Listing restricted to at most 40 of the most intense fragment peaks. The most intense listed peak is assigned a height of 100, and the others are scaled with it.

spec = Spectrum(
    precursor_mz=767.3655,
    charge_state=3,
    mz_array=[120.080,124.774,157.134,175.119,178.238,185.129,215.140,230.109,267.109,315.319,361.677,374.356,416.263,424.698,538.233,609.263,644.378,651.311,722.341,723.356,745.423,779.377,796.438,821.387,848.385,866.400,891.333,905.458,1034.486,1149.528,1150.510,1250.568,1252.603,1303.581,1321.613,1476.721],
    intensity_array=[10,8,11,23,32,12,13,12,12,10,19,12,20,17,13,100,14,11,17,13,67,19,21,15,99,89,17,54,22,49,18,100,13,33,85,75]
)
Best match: HEAAEALGSIATDEC(+57.02)TEVLQR (very high)
Formula: C94H154N28O37S
Calculated mass: 2299.0750 Da
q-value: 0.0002
Protein match: Deoxyhypusine hydroxylase (LOC113492078, A0A7E5VA62)
Location: 243-263
Protein's organism: Trichoplusia ni
Interpreted peaks: internal AL-CO 157.134, y1+ 175.119, internal AL 185.129, b2+ 267.109, b7++ 361.677, y3+ 416.263, b9-H2O++ 424.698, b5+ 538.233, b6+ 609.263, y5+ 644.378, b7+ 722.341, y6+ 745.423, b8+ 779.377, b9-H2O+ 848.385, b9+ 866.400, y7+ 905.458, y8+ 1034.486, y9+ 1149.528, y10+ 1250.568, y11-H2O+ 1303.581, y11+ 1321.613

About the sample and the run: The study covers Spodoptera frugiperda and Trichoplusia ni. Conditions of this sample: strain: High Five; material: cells; extract: tryptic peptides, high pH reversed-phase prefractionated; method: MaxQuant Andromeda peak list, HCD FTMS. The digesting enzyme was trypsin. Fragment m/z values are singly charged equivalents where a charge could be assigned, and as recorded otherwise.